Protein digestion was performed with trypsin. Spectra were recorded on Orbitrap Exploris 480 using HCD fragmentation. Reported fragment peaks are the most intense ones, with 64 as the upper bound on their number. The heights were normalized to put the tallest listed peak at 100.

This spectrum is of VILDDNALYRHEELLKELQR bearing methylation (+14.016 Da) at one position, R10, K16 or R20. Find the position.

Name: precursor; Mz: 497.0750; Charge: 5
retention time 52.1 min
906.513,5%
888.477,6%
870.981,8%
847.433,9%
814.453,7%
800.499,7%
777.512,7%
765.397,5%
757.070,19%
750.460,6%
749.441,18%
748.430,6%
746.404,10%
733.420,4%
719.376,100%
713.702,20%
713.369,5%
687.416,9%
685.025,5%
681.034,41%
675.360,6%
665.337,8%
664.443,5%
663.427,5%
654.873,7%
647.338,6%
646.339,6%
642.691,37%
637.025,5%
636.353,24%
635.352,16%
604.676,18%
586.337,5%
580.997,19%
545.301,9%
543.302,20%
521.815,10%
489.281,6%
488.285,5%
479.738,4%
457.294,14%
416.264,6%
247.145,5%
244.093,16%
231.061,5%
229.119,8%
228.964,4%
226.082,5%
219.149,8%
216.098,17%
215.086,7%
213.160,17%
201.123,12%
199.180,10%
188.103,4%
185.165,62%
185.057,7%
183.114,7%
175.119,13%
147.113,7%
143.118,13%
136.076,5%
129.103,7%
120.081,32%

Ion(s) y1 at 175.119, y3 at 416.264 and y4 at 545.301: match for K16, no match for R20. The fragment evidence, y7(2+) at 457.294, y8(2+) at 521.815 and y5 at 687.416, agrees with K16 but not with R10. The modification sits at K16, so the peptide is VILDDNALYRHEELLK[Methyl]ELQR.

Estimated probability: 0.85
Marked peaks: y17(3+) at 719.376 | a2 at 185.165 | y16(3+) at 681.034 | y15(3+) at 642.691 | y12(3+) at 543.302 | y18(3+) at 757.070 | y13(3+) at 580.997 | y14(3+) at 604.676 | b2 at 213.160 | y7(2+) at 457.294 | y1 at 175.119 | internal-LD-CO at 201.123 | y8(2+) at 521.815 | y5 at 687.416 | y4 at 545.301 | internal-LD at 229.119 | y12(2+) at 814.453 | y10(2+) at 654.873 | y6 at 800.499 | b11-NH3(2+) at 647.338 | y3 at 416.264 | y9(2+) at 586.337 | y14(2+) at 906.513 | internal-DD at 231.061 | imm(Y) at 136.076